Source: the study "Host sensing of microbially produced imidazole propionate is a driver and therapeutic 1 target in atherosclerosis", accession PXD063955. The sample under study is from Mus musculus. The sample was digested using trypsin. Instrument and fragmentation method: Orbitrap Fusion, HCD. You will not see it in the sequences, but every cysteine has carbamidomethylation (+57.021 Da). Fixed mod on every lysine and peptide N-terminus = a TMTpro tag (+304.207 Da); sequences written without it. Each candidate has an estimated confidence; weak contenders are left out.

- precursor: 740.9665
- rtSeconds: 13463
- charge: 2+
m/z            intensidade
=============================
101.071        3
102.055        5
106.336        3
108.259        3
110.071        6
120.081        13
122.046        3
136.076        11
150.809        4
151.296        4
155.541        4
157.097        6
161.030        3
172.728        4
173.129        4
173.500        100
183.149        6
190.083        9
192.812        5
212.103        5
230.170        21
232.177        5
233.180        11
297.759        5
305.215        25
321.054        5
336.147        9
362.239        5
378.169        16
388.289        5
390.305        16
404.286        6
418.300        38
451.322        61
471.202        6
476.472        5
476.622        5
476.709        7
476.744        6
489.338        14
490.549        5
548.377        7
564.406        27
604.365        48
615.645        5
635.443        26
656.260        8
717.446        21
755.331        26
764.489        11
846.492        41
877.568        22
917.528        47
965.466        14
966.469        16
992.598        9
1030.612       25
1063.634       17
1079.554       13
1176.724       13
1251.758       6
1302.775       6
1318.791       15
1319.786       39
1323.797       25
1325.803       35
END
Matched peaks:
  451.322 y1
  564.406 y2
  635.443 y3
  764.489 y4
  877.568 y5
  992.598 y6
  1063.634 y7
  418.300 b1
  489.338 b2
  604.365 b3
  717.446 b4
  846.492 b5
  917.528 b6
  1030.612 b7
  390.305 a1
  102.055 E immonium
  305.215 whole tag
What it could be:
1. LADLEALK | 0.50
2. IADIEALK | 0.50
Measured neutral mass: 1479.918 Da